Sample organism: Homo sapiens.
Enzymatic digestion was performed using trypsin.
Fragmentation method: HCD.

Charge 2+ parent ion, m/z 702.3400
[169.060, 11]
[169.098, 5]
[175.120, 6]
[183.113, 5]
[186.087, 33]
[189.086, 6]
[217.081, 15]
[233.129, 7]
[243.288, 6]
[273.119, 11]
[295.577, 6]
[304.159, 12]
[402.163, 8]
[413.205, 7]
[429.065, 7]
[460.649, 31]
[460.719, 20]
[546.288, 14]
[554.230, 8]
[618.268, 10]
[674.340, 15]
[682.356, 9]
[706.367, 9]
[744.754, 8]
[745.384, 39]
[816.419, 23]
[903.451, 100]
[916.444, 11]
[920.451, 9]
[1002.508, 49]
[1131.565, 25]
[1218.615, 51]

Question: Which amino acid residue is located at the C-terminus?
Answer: Arginine, i.e. R.

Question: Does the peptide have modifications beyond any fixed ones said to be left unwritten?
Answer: Yes: deamidation on Q11.

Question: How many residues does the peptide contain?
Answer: 13 amino acid residues.

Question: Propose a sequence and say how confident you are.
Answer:
* GQSEVSAAQLQ[Deamidated]ER (98%)

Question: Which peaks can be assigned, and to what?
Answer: 169.060 b2-NH3, 175.120 y1, 186.087 b2, 189.086 internal SE-CO, 217.081 internal SE, 273.119 b3, 304.159 y2, 402.163 b4, 546.288 y4, 674.340 y5, 745.384 y6, 816.419 y7, 903.451 y8, 1131.565 y10

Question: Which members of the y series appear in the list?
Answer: y1, y2, y4, y5, y6, y7, y8 and y10.

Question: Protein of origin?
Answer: Growth arrest-specific protein 6 (GAS6, Q14393), residues 595 to 607.